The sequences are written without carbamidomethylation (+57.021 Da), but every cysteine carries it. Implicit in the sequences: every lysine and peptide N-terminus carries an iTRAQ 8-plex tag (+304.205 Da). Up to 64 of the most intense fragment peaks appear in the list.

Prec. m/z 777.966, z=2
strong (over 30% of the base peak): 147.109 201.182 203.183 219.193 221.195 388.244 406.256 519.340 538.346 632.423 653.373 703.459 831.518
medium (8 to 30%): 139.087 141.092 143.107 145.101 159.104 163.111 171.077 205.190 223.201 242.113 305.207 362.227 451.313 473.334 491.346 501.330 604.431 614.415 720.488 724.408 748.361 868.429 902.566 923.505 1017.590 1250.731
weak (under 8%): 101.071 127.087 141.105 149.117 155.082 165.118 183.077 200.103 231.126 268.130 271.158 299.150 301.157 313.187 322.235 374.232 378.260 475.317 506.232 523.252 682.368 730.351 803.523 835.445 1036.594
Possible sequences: {"TLLAQAN(deam)SK": 0.99}
Elemental formula: C54[13C]14H119N17[15N]2O21
Calculated monoisotopic mass: 1553.9238 Da
Species: Capra hircus
Observed mass: 1553.917 Da
Residues the ladder does not order: none
Peak identities: Q immonium (101.071), int(AQ) (200.103), int(LAQ) (313.187), a1+ (378.260), b1+ (406.256), y1+ (451.313), a2+ (491.346), b2-H2O+ (501.330), b2+ (519.340), y2+ (538.346), a3+ (604.431), b3-H2O+ (614.415), b3+ (632.423), y3+ (653.373), b4+ (703.459), y4+ (724.408), a5+ (803.523), b5+ (831.518), y5-NH3+ (835.445), y6+ (923.505), b7+ (1017.590), y7+ (1036.594)

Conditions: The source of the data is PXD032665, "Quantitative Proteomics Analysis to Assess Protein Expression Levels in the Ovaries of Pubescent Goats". Source organism: Capra hircus. The protease used was trypsin. The instrument was Q Exactive HF.